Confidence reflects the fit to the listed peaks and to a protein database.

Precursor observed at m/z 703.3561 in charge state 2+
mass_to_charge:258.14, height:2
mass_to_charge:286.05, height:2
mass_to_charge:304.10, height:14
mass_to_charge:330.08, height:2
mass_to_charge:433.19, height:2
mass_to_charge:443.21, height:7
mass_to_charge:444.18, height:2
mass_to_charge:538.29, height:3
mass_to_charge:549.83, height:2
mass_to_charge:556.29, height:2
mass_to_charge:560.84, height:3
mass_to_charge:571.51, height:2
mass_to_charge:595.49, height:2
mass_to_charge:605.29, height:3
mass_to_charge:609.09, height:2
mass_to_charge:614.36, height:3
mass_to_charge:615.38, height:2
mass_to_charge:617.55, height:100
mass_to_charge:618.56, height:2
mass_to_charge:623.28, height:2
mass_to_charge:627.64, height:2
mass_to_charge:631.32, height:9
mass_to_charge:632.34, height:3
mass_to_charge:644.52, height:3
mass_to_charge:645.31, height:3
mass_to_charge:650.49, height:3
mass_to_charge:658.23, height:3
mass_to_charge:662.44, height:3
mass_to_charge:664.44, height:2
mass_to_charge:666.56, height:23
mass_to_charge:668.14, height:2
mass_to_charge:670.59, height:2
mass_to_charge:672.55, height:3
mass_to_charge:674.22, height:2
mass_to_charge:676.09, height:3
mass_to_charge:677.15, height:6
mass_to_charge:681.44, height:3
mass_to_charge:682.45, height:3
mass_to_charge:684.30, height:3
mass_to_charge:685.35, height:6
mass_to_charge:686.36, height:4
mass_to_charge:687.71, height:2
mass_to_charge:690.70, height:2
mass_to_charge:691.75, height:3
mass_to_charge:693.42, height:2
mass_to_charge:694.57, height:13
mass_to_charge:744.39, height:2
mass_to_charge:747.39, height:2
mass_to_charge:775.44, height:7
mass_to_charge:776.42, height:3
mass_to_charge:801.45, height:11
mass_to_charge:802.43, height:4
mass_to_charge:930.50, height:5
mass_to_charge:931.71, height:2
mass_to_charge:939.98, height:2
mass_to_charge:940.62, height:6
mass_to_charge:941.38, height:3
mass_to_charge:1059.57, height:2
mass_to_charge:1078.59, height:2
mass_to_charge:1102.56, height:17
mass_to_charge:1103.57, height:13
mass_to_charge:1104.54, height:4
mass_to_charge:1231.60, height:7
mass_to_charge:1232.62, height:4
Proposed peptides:
- [+57.0215]-DLYRGLPTEER [0.75]
- D[+57.0215]LYRGLPTEER [0.15]
Protein: PDZ domain-containing protein 8 (Pdzd8, B9EJ80)
Measured neutral mass: 1404.698 Da
Peaks accounted for (best match):
a2 258.14
y2 304.10
y3 433.19
y9²⁺ 560.84
b4 605.29
y5-NH3 614.36
y10²⁺ 617.55
y5 631.32
y5 M+1 632.34
b5 662.44
precursor-H2O²⁺ 694.57
y6 744.39
a6 747.39
b6 775.44
b6 M+1 776.42
y7 801.45
y7 M+1 802.43
b9 1102.56
b10 1231.60
b10 M+1 1232.62

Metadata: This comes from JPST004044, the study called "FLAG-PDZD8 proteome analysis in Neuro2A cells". The sample was prepared from Mus musculus. The sample: strain: Neuro2A; material: cells; extract: FLAG immunoprecipitate. The protein sample was treated with trypsin for digestion. Data acquired on LTQ Orbitrap. Fragments were measured at unit resolution, so match them within 0.5 m/z.